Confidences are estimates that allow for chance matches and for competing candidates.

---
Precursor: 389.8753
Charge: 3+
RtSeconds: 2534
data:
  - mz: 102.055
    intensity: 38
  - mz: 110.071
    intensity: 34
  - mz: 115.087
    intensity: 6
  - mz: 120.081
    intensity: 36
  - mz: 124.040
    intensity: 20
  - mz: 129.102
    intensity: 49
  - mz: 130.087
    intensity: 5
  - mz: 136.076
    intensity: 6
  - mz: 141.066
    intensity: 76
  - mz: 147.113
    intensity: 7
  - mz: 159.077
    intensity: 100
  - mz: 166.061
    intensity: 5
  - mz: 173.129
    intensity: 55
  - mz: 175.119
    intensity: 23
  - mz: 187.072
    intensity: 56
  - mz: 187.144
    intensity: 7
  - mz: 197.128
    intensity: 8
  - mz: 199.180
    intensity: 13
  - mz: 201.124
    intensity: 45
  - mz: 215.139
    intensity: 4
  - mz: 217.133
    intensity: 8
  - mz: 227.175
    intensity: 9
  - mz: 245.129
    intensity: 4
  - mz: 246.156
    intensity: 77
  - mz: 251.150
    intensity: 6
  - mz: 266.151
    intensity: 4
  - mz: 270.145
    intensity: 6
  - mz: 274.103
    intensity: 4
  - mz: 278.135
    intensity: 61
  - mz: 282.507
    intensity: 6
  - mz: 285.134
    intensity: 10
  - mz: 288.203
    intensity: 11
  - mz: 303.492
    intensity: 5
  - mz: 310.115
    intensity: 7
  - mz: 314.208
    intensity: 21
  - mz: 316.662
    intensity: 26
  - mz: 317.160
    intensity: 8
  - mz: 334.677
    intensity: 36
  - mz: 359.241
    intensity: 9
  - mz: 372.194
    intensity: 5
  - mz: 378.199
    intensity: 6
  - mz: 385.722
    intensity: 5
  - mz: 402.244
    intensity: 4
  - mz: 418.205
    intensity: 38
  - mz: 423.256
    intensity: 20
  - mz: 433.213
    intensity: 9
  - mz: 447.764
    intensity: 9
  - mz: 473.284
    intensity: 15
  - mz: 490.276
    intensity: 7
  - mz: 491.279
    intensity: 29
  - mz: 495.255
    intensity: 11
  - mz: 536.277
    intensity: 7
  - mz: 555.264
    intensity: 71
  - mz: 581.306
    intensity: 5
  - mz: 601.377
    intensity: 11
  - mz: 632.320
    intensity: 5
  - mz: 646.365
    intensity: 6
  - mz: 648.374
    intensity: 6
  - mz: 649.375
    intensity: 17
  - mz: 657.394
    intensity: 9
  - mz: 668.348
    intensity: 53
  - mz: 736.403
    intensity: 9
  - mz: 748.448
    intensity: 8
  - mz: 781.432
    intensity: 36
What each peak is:
* 175.12 = y1
* 246.16 = y2
* 418.21 = y4
* 555.26 = y5
* 278.14 = y5^2
* 668.35 = y6
* 334.68 = y6^2
* 781.43 = y7
* 447.76 = y8^2
* 491.28 = y9^2
* 187.07 = b2
* 274.10 = b3
* 159.08 = a2
* 173.13 = int. SI-28
* 199.18 = int. II-28
* 201.12 = int. SI
* 227.18 = int. II
* 251.15 = int. LH
* 310.12 = int. HGD
* 314.21 = int. SII
* 102.06 = Imm-E
* 110.07 = Imm-H
Sequences that fit:
* GESIILHGDAR 99%
Mods: none
Theoretical neutral mass: 1166.6044 Da
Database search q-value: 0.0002
Measured neutral mass: 1166.604 Da

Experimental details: The sample: material: tempeh; extract: SDS lysate, S-Trap tryptic peptides. Cleaved with trypsin. Precursors were fragmented using HCD; instrument: Orbitrap Exploris 480.